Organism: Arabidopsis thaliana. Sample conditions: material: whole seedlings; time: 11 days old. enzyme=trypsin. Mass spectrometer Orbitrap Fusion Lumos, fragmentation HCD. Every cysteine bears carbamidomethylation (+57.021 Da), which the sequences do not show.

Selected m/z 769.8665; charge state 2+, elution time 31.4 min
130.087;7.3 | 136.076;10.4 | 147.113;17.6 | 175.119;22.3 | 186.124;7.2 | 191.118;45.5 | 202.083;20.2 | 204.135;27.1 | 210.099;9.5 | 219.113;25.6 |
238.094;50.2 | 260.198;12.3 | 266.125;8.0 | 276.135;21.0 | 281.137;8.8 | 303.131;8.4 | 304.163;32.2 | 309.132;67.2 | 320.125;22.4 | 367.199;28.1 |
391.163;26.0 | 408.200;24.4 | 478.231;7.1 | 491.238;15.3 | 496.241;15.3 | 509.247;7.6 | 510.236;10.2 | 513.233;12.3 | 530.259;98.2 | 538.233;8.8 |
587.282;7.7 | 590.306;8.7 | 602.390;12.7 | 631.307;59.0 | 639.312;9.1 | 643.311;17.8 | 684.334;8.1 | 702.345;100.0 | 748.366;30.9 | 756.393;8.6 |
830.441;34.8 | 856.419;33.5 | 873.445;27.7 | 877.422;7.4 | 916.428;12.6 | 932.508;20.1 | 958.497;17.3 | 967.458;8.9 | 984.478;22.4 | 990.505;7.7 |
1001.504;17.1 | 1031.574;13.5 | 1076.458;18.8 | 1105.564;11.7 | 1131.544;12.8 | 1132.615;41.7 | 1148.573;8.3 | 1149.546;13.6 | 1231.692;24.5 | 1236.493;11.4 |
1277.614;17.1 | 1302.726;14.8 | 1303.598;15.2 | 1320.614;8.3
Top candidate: AFGDFQK(+43.01)ATPEER
Estimated probability: 90%
PTMs: carbamylation on K7
Molecular formula: C67H99N19O23
Calculated mass: 1537.7161 Da
Explained intensity: 48%
Cleavages seen: 10 of 12
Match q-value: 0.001
Measured neutral mass: 1537.718 Da
Order taken from the database: A1-F2, P10-E11
Peak identities: 175.119 (y1); 191.118 (a2); 219.113 (b2); 276.135 (b3); 304.163 (y2); 320.125 (FGD internal); 391.163 (b4); 496.241 (b9-18^2); 510.236 (a5); 513.233 (y4-17); 530.259 (y4); 538.233 (b5); 631.307 (y5); 684.334 (y6-18); 702.345 (y6); 856.419 (y7-17); 873.445 (y7); 984.478 (y8-17); 1001.504 (y8); 1131.544 (y9-17); 1148.573 (y9); 1303.598 (y11-17); 1320.614 (y11)